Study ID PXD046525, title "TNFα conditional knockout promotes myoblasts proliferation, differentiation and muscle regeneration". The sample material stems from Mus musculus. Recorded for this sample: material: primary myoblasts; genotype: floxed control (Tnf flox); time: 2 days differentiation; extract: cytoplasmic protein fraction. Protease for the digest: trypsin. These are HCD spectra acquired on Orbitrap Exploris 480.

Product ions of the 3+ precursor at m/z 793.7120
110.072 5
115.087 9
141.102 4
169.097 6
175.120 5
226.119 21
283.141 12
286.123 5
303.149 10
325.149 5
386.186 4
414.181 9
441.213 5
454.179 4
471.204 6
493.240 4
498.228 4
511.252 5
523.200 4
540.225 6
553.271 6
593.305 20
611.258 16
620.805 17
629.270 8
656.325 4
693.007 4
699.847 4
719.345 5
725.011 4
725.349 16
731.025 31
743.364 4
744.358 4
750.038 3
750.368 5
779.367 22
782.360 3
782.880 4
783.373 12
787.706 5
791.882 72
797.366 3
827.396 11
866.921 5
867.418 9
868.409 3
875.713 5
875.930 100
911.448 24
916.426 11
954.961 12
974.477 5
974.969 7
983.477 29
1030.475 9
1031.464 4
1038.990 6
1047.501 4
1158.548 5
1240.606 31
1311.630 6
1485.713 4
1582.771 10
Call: MGPQGSAPAPSSAPLNHGEPSSFR
Probability: 99%
Close rivals: none in contention
Mods: none
Monoisotopic mass: 2378.1073 Da
Precursor error: +2.9 ppm
Bond coverage: 17 of 23
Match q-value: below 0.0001
Taxon: Mus musculus
Precursor neutral mass: 2378.114 Da
Order taken from the database: M1-G2, P14-L15, G18-E19, P20-F23
Ion assignments:
110.072: immonium H
141.102: internal AP-CO
169.097: internal AP
175.120: y1
226.119: internal PQ
283.141: internal GPQ
286.123: b3
386.186: a4
414.181: b4
441.213: internal PQGSA
454.179: b5-NH3
471.204: b5
511.252: internal PAPSSA
540.225: b6-H2O
593.305: y5
611.258: b7-H2O
620.805: y11²⁺
629.270: b7
656.325: y12²⁺
699.847: y13²⁺
731.025: y22³⁺
743.364: y14²⁺
779.367: y7
782.880: y15-H2O²⁺
783.373: y15-NH3²⁺
787.706: precursor-H2O³⁺
791.882: y15²⁺
797.366: b9
827.396: y16²⁺
866.921: y17-H2O²⁺
867.418: y17-NH3²⁺
875.930: y17²⁺
911.448: y18²⁺
916.426: y8
954.961: y19²⁺
974.477: y20-H2O²⁺
974.969: y20-NH3²⁺
983.477: y20²⁺
1030.475: y9
1038.990: y21-NH3²⁺
1047.501: y21²⁺
1240.606: y11
1311.630: y12
1485.713: y14
1582.771: y15